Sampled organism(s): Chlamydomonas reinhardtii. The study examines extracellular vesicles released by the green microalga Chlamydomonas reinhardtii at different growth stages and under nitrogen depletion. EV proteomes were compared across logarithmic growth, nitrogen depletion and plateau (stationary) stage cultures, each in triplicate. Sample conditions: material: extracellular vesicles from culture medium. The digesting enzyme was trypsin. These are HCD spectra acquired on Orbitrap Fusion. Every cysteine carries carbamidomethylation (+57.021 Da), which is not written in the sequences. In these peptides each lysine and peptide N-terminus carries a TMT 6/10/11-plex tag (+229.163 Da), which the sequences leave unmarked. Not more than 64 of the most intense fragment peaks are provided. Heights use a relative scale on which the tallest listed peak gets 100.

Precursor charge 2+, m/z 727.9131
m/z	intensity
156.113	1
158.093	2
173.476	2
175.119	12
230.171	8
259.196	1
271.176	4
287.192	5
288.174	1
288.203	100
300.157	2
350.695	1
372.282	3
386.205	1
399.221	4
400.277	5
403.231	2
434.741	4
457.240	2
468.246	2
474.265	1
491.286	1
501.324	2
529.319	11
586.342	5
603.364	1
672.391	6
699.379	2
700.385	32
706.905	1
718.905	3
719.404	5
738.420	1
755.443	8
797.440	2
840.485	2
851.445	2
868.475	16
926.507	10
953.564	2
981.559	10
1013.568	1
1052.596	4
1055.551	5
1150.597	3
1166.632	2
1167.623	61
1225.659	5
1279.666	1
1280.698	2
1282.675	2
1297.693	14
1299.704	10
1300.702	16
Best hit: GLEGNPAIADIR
ID confidence: near certain
Runners-up: none
Mods: only the fixed ones
Molecular formula: C60[13C]4H108N17[15N]O20
Calculated monoisotopic mass: 1453.8092 Da
Cleavages seen: 11 of 11
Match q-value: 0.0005
Protein: Serine hydroxymethyltransferase (CHLRE_06g293950v5, A0A2K3DQH9)
Residues: 454-465
Taxon: Chlamydomonas reinhardtii
Neutral mass: 1453.812 Da
Labelled peaks:
288.203,y(2)
1167.623,b(10)
700.385,b(5)
868.475,b(7)
175.119,y(1)
529.319,b(3)
926.507,y(9)
981.559,b(8)
755.443,y(7)
230.171,cleaved tag
672.391,a(5)
287.192,b(1)
400.277,b(2)
1055.551,y(10)
719.404,precursor-NH3++
586.342,b(4)
271.176,y(2)-NH3
1052.596,b(9)
372.282,a(2)
1150.597,b(10)-NH3
718.905,precursor-H2O++
1280.698,b(11)
953.564,a(8)
468.246,int PAIAD
840.485,a(7)
797.440,b(6)
501.324,a(3)
851.445,b(7)-NH3
457.240,y(4)-NH3
158.093,y(1)-NH3
403.231,y(3)
300.157,int LEG
474.265,y(4)
386.205,y(3)-NH3
259.196,a(1)
738.420,y(7)-NH3